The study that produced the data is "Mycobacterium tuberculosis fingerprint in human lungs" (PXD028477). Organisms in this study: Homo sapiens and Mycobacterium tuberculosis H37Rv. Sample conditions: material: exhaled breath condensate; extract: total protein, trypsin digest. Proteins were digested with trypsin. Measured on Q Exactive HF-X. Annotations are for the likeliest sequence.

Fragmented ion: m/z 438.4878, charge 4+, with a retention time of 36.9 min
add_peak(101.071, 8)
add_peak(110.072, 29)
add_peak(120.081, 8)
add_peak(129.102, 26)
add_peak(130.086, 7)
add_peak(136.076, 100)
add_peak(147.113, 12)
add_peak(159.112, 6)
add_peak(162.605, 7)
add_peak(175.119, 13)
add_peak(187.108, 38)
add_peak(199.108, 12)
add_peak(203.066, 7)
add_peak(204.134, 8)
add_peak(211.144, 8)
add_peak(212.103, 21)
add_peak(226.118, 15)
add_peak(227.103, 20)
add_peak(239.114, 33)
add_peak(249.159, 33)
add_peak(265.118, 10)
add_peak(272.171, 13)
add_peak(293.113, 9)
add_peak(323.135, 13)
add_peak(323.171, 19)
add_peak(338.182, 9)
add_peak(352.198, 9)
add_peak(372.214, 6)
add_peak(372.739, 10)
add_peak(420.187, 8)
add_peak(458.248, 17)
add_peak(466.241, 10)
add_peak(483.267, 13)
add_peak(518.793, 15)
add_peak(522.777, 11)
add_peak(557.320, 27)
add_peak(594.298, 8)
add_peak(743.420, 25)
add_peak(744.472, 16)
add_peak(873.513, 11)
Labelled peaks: y1 +R (175.119) | y2 +P (272.171) | y3 +W (458.248) | y4 +V (557.320) | y5 +K[+58.0055] (743.420) | y5++ (372.214) | y8++ +DSV (522.777) | b2 +HT (239.114) | b3 +L (352.198) | b4 +N (466.241) | b5 +Q (594.298) | immonium Q (101.071) | immonium H (110.072)
Peptide candidates:
1) HTLNQIDSVK[+58.0055]VWPR	medium, 75%